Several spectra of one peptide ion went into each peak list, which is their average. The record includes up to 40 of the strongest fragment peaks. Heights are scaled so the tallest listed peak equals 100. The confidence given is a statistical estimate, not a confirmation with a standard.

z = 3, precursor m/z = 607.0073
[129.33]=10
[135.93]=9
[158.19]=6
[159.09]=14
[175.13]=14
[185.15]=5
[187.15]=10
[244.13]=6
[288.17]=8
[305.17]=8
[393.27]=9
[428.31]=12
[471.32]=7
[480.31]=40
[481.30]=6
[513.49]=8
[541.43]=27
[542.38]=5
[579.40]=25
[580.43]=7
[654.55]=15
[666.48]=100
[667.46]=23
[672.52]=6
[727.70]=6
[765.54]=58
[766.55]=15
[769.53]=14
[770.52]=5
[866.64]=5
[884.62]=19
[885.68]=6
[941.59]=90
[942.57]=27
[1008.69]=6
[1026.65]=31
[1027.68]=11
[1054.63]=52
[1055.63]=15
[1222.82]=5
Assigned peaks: 135.93 (b2(2+)), 158.19 (y1-NH3), 175.13 (y1), 305.17 (y2-NH3), 393.27 (y3), 428.31 (b4), 471.32 (b9(2+)), 480.31 (y4), 481.30 (y4 isotope), 513.49 (a5), 541.43 (b5), 542.38 (b5 isotope), 579.40 (y5), 580.43 (y5 isotope), 654.55 (b6), 666.48 (y6), 667.46 (y6 isotope), 765.54 (y7), 766.55 (y7 isotope), 769.53 (b7), 770.52 (b7 isotope), 866.64 (b8-H2O), 884.62 (b8), 885.68 (b8 isotope), 941.59 (b9), 942.57 (b9 isotope), 1054.63 (b10), 1055.63 (b10 isotope), 1222.82 (b12-H2O)
Peptide matches: {"RLTGLLDDGLVSVSAFR": 0.99}
Modifications: none; Share of listed intensity explained: 85%; Residues whose order the peaks leave open: R1-L2, T3-G4, A15-F16

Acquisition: Sample: Zea mays. Fragmentation technique: HCD. Fragment tolerance: 0.5 m/z.